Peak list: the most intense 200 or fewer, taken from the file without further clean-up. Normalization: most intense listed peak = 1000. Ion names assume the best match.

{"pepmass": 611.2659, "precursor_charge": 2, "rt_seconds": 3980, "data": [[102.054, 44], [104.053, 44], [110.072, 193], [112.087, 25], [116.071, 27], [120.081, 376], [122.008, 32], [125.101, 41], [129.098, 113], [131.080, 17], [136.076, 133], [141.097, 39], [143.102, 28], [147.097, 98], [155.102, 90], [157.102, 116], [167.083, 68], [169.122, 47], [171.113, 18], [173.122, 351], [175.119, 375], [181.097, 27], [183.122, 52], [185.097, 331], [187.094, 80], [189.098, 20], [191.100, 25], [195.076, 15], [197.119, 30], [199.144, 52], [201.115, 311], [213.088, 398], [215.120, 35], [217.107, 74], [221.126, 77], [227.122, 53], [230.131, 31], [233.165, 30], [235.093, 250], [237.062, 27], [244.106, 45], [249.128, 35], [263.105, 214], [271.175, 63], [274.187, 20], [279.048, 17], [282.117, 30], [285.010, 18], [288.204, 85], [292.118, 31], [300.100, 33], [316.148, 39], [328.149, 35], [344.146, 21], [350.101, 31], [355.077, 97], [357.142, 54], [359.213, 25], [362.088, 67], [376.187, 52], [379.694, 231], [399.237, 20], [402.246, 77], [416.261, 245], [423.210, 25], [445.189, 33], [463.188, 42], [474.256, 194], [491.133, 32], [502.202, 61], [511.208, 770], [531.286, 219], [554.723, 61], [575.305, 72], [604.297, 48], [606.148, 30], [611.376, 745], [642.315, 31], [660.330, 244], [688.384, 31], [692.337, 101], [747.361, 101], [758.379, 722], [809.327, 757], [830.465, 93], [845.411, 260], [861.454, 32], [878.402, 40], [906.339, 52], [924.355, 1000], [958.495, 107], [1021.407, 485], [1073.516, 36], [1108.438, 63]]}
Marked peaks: 175.119 y1, 288.204 y2, 416.261 y3, 531.286 y4, 660.330 y5, 809.327 y6, 924.355 y7, 1021.407 y8, 511.208 y8 2+, 1108.438 y9, 554.723 y9 2+, 271.175 y2-NH3, 399.237 y3-NH3, 642.315 y5-H2O, 906.339 y7-H2O, 502.202 y8-H2O 2+, 102.054 immonium E, 112.087 immonium R-NH3
Best candidate: LSPDC[Methylthio]EDQIR (confidence 99%)
Formula: C48H80N14O19S2
Calculated mass: 1220.5166 Da
Precursor error: +0.6 ppm
Explained intensity: 38%
Cleavages seen: 9 of 9
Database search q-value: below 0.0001
Protein match: Golgi apparatus protein 1 (GLG1, Q02391)
Location: 943-952
Organism: Gallus gallus
Residues the ladder does not order: none
Probable second peptide in the scan: C[Methylthio]LEAAITPETK [z=2] - 474.256 y4, 575.305 y5, 688.384 y6, 830.465 y8

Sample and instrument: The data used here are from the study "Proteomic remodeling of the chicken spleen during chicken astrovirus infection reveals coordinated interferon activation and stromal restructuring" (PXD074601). The biological material was derived from Gallus gallus. The sample: strain: specific-pathogen-free White Leghorn; material: spleen; time: 4 days post-infection. Enzyme used for proteolysis: trypsin. The spectra were recorded on Q Exactive.